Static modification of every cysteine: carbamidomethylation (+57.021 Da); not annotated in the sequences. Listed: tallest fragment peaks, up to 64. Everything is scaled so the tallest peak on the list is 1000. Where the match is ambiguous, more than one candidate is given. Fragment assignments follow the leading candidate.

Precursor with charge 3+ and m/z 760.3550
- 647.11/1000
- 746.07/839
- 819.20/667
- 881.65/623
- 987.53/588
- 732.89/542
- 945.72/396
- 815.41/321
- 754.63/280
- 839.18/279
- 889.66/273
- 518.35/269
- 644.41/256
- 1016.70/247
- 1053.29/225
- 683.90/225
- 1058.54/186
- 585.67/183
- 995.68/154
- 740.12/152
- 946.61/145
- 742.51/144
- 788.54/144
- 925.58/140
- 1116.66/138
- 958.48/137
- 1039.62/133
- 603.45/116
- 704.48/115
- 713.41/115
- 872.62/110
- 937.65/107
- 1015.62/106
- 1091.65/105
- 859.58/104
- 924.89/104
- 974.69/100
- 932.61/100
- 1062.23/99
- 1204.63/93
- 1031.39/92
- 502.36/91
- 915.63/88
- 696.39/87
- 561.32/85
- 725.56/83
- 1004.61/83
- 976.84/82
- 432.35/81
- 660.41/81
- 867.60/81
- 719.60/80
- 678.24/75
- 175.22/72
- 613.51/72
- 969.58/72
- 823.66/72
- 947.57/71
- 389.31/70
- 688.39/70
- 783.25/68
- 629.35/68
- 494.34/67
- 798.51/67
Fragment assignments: 175.22 = y1; 389.31 = y3; 494.34 = b9++; 502.36 = b4; 518.35 = y4; 603.45 = b11++ or b5; 647.11 = y11++; 683.90 = y18+++; 704.48 = y6 or y12++; 732.89 = y13++; 754.63 = precursor-H2O+++; 788.54 = b14++; 798.51 = b7-NH3; 815.41 = b7; 819.20 = y7; 839.18 = y15++; 872.62 = b8 or b16-H2O++; 881.65 = b16++; 889.66 = y16++; 945.72 = b17++; 958.48 = y8-NH3; 969.58 = b9-H2O; 987.53 = b9; 1053.29 = b19++; 1058.54 = b10
Ranking:
- TERDTPDGDAFVRDADETLR | 99%
Mods: none | Elemental formula: C93H147N29O38 | Calculated mass: 2278.0462 Da | Precursor error: -1.3 ppm | Matched intensity: 58% | Backbone bonds with an ion: 11 of 19 | Precursor neutral mass: 2278.043 Da

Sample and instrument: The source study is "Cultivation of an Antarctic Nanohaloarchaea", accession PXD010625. Cell pellet bead-beaten in RIPA buffer; proteins separated on 3-8% Tris-acetate gel, silver-stained, sliced by size range, reduced, alkylated, trypsin-digested in gel; nanoLC-MS/MS on Orbitrap Fusion Lumos. Sample details: run type: fraction series; organism: Candidatus Nanohaloarchaeum antarcticus with Halorubrum lacusprofundi (enrichment co-culture); material: cells (whole cell protein extract); extract: SDS-PAGE gel slice, in-gel trypsin digest; fraction: gel slice 95-175 kDa. Proteins were proteolysed with trypsin. MS/MS acquired on Orbitrap Fusion Lumos. MS2 resolution: low (0.5 m/z tolerance).